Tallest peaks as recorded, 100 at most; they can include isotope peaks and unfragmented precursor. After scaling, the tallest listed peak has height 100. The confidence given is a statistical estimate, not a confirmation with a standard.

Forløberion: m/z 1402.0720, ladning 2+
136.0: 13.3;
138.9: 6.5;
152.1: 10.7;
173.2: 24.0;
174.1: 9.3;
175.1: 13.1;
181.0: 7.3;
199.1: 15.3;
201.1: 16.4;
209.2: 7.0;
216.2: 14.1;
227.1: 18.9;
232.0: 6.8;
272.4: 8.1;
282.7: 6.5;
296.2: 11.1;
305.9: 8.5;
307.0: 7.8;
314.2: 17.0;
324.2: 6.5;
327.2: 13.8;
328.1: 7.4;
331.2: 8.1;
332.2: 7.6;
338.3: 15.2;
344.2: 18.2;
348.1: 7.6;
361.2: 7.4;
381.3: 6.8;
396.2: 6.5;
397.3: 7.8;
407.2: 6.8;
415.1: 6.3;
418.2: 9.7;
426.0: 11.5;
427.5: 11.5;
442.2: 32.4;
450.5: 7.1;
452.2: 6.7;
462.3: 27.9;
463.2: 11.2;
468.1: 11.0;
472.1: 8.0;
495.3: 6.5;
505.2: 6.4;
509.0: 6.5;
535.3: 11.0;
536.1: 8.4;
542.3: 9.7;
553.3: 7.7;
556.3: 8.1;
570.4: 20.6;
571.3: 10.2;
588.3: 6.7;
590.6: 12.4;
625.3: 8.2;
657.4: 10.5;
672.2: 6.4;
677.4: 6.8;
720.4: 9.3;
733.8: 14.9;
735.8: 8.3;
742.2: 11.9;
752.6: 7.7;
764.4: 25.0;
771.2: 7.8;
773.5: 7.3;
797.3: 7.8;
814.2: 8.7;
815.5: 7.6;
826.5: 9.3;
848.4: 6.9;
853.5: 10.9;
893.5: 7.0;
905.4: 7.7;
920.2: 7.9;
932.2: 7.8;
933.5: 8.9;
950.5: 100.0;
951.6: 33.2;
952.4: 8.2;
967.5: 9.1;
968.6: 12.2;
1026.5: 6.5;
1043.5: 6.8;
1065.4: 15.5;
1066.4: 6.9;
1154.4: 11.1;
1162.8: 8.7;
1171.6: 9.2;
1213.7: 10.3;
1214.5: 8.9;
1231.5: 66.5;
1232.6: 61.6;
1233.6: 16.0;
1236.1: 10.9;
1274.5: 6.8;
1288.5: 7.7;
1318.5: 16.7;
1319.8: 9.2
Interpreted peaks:
- 175.1: y1 +R
- 361.2: y2 +W
- 462.3: y3 +T
- 677.4: y5 +SQ
- 764.4: y6 +S
- 893.5: y7 +E
- 950.5: y8 +G
- 1065.4: y9 +D
- 201.1: b2 +SL
- 556.3: b5 +EPE
- 344.2: y2-NH3
- 933.5: y8-NH3
- 1231.5: y11-H3PO4
- 1318.5: y12-H3PO4
- 625.3: b6-H2O
- 968.6: b9-H2O
- 173.2: a2
- 463.2: y3 iso1
- 951.6: y8 iso1
- 1066.4: y9 iso1
- 1232.6: y11-H3PO4 iso1
Candidate peptides:
1. SLEPESQQSSAENSPS(+79.97)DGESSQTWR | 0.50
2. SLEPESQQSSAENS(+79.97)PSDGESSQTWR | 0.35
3. SLEPESQQS(+79.97)SAENSPSDGESSQTWR | 0.10
The peaks do not settle the modification site.
Source protein: Protein HID1 (Hid1, Q8R1F6); Position in protein: 640-664; Taxon: Mus musculus

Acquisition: This one is from Mus musculus. Measured on Orbitrap Fusion Lumos. The fragment scans are low resolution (about ±0.5 m/z).